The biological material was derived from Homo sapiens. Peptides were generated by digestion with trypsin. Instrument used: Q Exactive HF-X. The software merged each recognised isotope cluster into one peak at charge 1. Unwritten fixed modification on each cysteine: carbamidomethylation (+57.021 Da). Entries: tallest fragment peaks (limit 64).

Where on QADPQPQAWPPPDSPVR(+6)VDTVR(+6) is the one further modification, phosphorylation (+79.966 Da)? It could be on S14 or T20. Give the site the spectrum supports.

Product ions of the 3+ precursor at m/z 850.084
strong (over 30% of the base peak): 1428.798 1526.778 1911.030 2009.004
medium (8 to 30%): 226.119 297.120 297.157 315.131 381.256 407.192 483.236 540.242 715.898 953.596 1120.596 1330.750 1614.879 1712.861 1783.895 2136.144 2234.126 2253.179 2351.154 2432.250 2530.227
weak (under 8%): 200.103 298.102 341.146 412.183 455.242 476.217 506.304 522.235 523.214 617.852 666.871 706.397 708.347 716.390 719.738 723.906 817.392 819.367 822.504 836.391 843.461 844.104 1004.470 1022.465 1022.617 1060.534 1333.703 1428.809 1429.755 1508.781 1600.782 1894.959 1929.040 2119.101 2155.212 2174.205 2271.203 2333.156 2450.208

The ion evidence from y3 at 381.256 and y8 at 953.596 matches a modified S14 and not a modification on T20. So it is S14: QADPQPQAWPPPDS(ph)PVR(+6)VDTVR(+6).

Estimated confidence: 0.99
Peak assignments:
ion	m/z
b2	200.103
PQ internal	226.119
b3-H2O	297.120
PQA internal	297.157
b3-NH3	298.102
b3	315.131
DPQ internal	341.146
y3	381.256
PPPD internal	407.192
b4	412.183
PQAW internal	483.236
b5-H2O	522.235
b5-NH3	523.214
b5	540.242
y11-H3PO4++	617.852
PQPQAW internal	708.347
b8-NH3	819.367
b8	836.391
y15-H3PO4++	843.461
y8	953.596
b9-H2O	1004.470
b9	1022.465
y9-H3PO4	1022.617
y9	1120.596
y13-H3PO4	1428.798
y13-H2O	1508.781
y13	1526.778
y14-H3PO4	1614.879
y14	1712.861
y15	1783.895
y17-H3PO4	1911.030
y17	2009.004
y19-H3PO4	2136.144
y19	2234.126